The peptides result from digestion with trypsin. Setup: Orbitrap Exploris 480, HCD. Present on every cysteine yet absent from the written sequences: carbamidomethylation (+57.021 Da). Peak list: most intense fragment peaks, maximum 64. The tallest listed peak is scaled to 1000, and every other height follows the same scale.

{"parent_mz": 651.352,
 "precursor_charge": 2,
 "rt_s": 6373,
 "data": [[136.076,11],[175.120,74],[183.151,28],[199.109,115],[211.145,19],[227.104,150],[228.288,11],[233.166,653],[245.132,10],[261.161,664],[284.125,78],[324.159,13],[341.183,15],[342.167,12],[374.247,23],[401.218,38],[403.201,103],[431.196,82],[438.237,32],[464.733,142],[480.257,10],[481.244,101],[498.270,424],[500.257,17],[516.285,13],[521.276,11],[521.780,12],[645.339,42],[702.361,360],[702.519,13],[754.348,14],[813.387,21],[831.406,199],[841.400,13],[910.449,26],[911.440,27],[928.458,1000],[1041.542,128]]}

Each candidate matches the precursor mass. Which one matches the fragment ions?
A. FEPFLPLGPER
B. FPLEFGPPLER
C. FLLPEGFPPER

C; FLLPEGFPPER.

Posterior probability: 99%
Annotated peaks: 175.120 is y1, 183.151 is int. LP-28, 199.109 is int. PE-28, 211.145 is int. LP, 227.104 is int. PE, 233.166 is a2, 245.132 is int. FP, 261.161 is b2, 284.125 is int. PEG, 324.159 is int. PPE, 374.247 is b3, 401.218 is y3, 431.196 is int. PEGF, 464.733 is y8(2+), 480.257 is y4-18, 481.244 is y4-17, 498.270 is y4, 521.276 is y9(2+), 521.780 is y9(2+) iso1, 645.339 is y5, 702.361 is y6, 813.387 is y7-18, 831.406 is y7, 910.449 is y8-18, 911.440 is y8-17, 928.458 is y8, 1041.542 is y9